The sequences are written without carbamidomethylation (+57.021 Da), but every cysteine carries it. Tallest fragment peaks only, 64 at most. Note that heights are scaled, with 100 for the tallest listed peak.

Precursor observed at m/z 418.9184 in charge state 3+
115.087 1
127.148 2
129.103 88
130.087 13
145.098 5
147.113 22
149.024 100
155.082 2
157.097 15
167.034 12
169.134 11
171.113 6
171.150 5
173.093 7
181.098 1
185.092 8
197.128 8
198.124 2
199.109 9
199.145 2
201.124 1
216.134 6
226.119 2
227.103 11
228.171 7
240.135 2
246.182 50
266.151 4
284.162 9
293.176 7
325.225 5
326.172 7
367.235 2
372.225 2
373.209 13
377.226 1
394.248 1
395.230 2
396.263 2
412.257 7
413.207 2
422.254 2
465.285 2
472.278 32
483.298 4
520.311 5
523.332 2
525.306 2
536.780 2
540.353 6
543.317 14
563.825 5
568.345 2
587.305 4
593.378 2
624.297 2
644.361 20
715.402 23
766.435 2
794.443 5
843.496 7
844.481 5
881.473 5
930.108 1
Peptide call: KSPVKATAPEVK [very high]
Modified residues: none; Molecular formula: C56H99N15O17; Calculated monoisotopic mass: 1253.7343 Da; Precursor error: -0.8 ppm; Matched intensity: 68%; Protein: Neurofilament medium polypeptide (NEFM, P07197); Residues: 510-521; Species: Homo sapiens; Observed mass: 1253.733 Da; Order taken from the database: P9-E10
Ions assigned:
- y1, 147.113
- y2, 246.182
- y4, 472.278
- y5, 543.317
- y6, 644.361
- y7, 715.402
- y8, 843.496
- y8++, 422.254
- y10++, 520.311
- y11++, 563.825
- b2, 216.134
- b3++, 157.097
- b4, 412.257
- b5, 540.353
- y1-H2O, 129.103
- y1-NH3, 130.087
- y2-H2O, 228.171
- y5-H2O, 525.306
- b2-H2O, 198.124
- b2-NH3, 199.109
- b4-H2O, 394.248
- b4-NH3, 395.230
- b6-H2O, 593.378
- int(AT-CO), 145.098
- int(AT-H2O), 155.082
- int(PV-CO), 169.134
- int(AT), 173.093
- int(SP), 185.092
- int(PV), 197.128
- int(PE), 227.103
- int(SPV-H2O), 266.151
- int(SPV), 284.162
- int(PVK), 325.225
- int(PEV), 326.172
- int(KATA), 372.225
- int(PVKA), 396.263
- int(PVKATA), 568.345

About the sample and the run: Source species: Homo sapiens. The peptides result from digestion with trypsin. For these spectra the fragmentation method was HCD.